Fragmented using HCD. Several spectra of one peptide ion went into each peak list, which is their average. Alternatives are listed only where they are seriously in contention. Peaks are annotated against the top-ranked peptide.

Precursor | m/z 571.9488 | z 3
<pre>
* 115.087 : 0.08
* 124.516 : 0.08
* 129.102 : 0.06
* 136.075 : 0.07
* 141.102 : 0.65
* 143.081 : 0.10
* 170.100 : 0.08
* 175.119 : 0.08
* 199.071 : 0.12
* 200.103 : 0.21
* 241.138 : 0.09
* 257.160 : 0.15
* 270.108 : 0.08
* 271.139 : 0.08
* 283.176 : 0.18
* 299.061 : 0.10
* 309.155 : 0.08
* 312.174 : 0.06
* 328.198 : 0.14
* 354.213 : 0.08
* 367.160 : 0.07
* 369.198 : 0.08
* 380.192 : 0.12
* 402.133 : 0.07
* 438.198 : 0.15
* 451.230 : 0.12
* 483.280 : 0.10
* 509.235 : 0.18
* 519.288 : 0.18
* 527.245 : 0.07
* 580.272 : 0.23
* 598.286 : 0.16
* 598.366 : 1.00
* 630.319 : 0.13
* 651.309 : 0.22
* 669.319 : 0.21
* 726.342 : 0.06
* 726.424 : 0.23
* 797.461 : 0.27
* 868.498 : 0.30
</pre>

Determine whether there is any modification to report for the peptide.
Yes. Present: phosphorylation on S2.

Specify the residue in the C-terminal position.
Arginine (R)

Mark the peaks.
{"175.119": "y1", "598.366": "y6", "726.424": "y7", "797.461": "y8", "868.498": "y9", "483.280": "y10(2+)", "199.071": "b2-H3PO4", "270.108": "b3-H3PO4", "367.160": "b4-H3PO4", "438.198": "b5-H3PO4", "509.235": "b6-H3PO4", "580.272": "b7-H3PO4", "651.309": "b8-H3PO4", "115.087": "internal AA-CO", "143.081": "internal AA", "200.103": "internal AQ", "271.139": "internal AAQ"}

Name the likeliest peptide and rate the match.
ES[Phospho]APAAAAPAAQPALAAR (very high)

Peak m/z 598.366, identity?
Peak m/z 598.366 -> y6: the last 6 residues (PALAAR), charge 1+.

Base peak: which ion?
m/z 598.366 is due to y6, that is, the last 6 residues (PALAAR), charge 1+.